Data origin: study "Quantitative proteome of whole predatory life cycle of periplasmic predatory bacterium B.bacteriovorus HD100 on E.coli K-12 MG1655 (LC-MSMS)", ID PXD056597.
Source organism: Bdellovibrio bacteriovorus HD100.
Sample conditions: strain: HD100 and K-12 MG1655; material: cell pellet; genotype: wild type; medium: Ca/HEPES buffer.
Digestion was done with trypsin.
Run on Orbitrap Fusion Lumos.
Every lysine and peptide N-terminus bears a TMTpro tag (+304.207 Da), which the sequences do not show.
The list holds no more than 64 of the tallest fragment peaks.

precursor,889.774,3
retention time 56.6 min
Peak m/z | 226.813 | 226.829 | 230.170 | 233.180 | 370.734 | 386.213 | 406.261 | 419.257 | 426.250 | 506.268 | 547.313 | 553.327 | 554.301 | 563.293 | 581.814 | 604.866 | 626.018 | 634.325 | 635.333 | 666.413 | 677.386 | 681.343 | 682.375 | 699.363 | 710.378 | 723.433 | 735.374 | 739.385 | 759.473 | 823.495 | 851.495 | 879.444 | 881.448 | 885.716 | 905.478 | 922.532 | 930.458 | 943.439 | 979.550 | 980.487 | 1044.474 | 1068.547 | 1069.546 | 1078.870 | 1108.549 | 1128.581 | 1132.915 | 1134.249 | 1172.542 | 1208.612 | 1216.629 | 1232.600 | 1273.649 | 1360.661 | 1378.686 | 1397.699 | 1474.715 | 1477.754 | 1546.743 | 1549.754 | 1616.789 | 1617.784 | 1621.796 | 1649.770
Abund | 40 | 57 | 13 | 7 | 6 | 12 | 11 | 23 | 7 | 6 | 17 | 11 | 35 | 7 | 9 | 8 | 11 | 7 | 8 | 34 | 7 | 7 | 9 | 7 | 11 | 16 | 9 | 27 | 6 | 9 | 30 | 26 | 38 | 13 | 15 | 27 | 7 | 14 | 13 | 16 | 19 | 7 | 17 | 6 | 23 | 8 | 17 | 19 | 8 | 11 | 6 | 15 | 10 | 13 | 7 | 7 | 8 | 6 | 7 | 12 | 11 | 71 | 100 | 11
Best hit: TFLGQAGGGDTSVQTGM[Oxidation]GGAPAGGPR
Certainty: 0.99
Modifications: oxidation on M17; Molecular formula: C105[13C]7H180N32[15N]2O39S; Calculated monoisotopic mass: 2666.3043 Da; Protein match: Twitching motility protein (pilT, Q6MGS0); Protein's organism: Bdellovibrio bacteriovorus; Residues the ladder does not order: G8-D10, T11-V13, G16-M17, G18-A20, P21-A22, G23-R26
Labelled peaks:
* 386.21 = y4
* 406.26 = b1
* 553.33 = b2
* 554.30 = y6
* 666.41 = b3
* 723.43 = b4
* 739.39 = y9
* 823.50 = a5
* 851.50 = b5
* 879.44 = y11-CH4SO
* 922.53 = b6
* 943.44 = y11
* 979.55 = b7
* 980.49 = y12-CH4SO
* 1044.47 = y12
* 1108.55 = y13-CH4SO
* 1172.54 = y13
* 1208.61 = b10
* 1378.69 = b12-H2O
* 1477.75 = b13-H2O
Further peaks fit a co-eluting peptide: NQYYGITAGPAYR, 2+, precursor 889.46. Ions: y4 506.27, b2 547.31, y5 563.29, y6 634.33, b3 710.38, y7 735.37, y9 905.48, b5 930.46, y10 1068.55